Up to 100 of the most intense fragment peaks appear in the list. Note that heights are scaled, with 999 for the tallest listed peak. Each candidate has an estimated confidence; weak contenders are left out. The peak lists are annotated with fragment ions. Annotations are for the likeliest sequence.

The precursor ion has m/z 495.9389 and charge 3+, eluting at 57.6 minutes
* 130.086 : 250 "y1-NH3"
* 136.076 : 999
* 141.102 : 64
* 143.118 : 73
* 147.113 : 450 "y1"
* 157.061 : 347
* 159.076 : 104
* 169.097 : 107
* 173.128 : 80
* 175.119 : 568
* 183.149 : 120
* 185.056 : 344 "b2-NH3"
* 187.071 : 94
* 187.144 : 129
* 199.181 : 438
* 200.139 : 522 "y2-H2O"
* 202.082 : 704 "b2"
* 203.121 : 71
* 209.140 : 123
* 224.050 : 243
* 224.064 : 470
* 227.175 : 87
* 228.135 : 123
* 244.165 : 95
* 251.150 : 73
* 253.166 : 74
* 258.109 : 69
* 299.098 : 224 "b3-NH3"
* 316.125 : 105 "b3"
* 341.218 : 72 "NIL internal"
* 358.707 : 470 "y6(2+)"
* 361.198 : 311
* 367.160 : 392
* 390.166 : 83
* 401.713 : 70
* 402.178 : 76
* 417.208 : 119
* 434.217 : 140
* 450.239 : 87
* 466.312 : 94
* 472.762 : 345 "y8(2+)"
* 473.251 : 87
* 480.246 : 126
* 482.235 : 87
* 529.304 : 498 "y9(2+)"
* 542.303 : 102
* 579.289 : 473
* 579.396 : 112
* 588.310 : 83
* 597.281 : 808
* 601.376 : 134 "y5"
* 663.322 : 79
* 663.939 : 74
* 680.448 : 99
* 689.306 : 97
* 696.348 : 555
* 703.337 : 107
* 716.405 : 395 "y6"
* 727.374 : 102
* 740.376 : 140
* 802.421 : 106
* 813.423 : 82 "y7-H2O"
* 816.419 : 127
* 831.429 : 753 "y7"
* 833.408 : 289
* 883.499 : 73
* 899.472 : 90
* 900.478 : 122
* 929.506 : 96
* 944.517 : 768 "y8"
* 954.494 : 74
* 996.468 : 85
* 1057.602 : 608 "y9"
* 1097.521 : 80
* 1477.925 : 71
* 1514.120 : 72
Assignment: SNNILLDDRLNAK, probability 99%
Mods: none | Molecular formula: C62H108N20O22 | Calculated monoisotopic mass: 1484.7947 Da | Mass error: +0.1 ppm | Bond coverage: 8 of 12 | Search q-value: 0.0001 | Organism: Cajanus cajan | Order not fixed by the main ion series: S1-N2, R9-A12

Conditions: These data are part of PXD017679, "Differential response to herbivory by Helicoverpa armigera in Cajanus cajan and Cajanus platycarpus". The sample was sourced from Cajanus cajan. Recorded for this sample: material: leaf. The digest was prepared with trypsin. Run on Q Exactive HF.